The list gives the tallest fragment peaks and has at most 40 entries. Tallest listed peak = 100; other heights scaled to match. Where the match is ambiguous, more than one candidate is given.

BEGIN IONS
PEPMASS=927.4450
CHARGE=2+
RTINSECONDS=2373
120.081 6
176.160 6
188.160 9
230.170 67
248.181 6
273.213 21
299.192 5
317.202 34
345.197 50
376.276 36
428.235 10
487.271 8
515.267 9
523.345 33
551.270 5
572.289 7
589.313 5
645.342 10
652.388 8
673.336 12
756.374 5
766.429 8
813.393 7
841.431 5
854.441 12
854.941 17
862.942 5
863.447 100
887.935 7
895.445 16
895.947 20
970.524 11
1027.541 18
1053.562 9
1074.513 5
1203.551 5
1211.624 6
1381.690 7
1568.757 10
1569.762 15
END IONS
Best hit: [TMT6plex]-DM[Oxidation]SGTM[Oxidation]GFNEFK[TMT6plex] - very high
Molecular formula: C74[13C]8H126N16[15N]2O26S2
Calculated mass: 1852.8741 Da
Precursor error: +0.7 ppm
Share of listed intensity explained: 55%
Cleavages seen: 6 of 11
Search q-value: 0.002
Organism: Mus musculus
Order not shown by the fragments: M2-M6, G7-F8
Interpreted peaks: 376.276 -> y1 +K[TMT6plex], 523.345 -> y2 +F, 652.388 -> y3 +E, 766.429 -> y4 +N, 970.524 -> y6 +GF, 345.197 -> b1 +[TMT6plex]-D, 1053.562 -> y7-CH4SO, 1211.624 -> y9-CH4SO, 428.235 -> b2-CH4SO, 515.267 -> b3-CH4SO, 572.289 -> b4-CH4SO, 673.336 -> b5-CH4SO, 317.202 -> a1, 551.270 -> a3, 895.445 -> prec-CH4SO²⁺, 120.081 -> immonium F, 230.170 -> whole tag, 895.947 -> prec-CH4SO²⁺ iso1

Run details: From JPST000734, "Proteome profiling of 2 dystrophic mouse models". organism=Mus musculus. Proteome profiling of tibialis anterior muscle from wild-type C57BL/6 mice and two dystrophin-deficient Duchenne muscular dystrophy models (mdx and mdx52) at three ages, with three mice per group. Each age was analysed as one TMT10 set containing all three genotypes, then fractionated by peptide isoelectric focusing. The sample was digested using trypsin. Mass spectrometer Q Exactive, fragmentation HCD.